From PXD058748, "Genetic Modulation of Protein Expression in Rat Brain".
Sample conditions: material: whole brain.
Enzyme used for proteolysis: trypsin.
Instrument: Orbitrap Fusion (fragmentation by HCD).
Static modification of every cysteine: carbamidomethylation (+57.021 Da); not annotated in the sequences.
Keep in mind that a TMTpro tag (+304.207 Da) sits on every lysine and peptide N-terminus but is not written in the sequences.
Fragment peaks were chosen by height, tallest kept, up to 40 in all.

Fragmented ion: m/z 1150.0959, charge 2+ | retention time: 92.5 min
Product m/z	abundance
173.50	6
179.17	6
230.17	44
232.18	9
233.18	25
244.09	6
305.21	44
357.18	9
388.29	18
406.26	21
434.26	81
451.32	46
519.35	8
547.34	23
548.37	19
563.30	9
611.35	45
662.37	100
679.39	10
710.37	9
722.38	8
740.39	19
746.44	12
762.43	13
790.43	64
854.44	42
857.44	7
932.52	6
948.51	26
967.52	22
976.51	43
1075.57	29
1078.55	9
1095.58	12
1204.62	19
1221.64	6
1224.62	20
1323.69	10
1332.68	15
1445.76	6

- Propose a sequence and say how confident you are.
  1. ELDQWVEQLNECK [confident, 99%]

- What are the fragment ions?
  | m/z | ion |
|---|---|
| 244.09 | int. DQ |
| 305.21 | cleaved tag |
| 357.18 | int. LDQ |
| 406.26 | a_1 |
| 434.26 | b_1 |
| 451.32 | y_1 |
| 519.35 | a_2 |
| 547.34 | b_2 |
| 611.35 | y_2 |
| 662.37 | b_3 |
| 722.38 | y_3-18 |
| 740.39 | y_3 |
| 762.43 | a_4 |
| 790.43 | b_4 |
| 854.44 | y_4 |
| 948.51 | a_5 |
| 967.52 | y_5 |
| 976.51 | b_5 |
| 1075.57 | b_6 |
| 1078.55 | y_6-17 |
| 1095.58 | y_6 |
| 1204.62 | b_7 |
| 1224.62 | y_7 |
| 1323.69 | y_8 |
| 1332.68 | b_8 |
| 1445.76 | b_9 |

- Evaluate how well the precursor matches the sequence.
  The error is -1.7 ppm relative to the theoretical m/z of 1150.0978.

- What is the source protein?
  Serine/threonine-protein phosphatase 2A catalytic subunit beta isoform (Ppp2cb, P62716), residues 9 to 21.

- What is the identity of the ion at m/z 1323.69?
  The signal at m/z 1323.69 is annotated y_8: the last 8 residues (VEQLNECK), charge 1+.